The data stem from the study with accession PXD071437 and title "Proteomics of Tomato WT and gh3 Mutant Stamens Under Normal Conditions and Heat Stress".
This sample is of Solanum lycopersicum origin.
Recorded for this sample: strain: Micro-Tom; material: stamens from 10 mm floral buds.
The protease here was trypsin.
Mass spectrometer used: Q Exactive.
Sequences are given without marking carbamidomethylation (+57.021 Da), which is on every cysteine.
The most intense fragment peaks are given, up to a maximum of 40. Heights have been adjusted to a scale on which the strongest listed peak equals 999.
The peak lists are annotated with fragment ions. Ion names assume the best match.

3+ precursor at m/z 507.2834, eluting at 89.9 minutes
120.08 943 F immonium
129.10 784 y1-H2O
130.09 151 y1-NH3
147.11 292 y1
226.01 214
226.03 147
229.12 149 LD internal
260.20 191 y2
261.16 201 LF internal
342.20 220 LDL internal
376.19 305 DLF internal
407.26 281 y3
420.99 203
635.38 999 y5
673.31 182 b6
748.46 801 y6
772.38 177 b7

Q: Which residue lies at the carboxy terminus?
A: Residue: lysine (K).

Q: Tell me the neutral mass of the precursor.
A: That works out to 1518.828 Da: (m/z − 1.00728) × 3.

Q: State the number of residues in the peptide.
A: The peptide has 13 residues.

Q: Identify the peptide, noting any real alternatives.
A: VKEDSNVLDLFLK
Match confidence: 99%
Competing matches: none close

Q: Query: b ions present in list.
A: b6 and b7.

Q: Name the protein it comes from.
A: glutamine--tRNA ligase (LOC101251979, A0A3Q7GEE9), residues 2 to 14.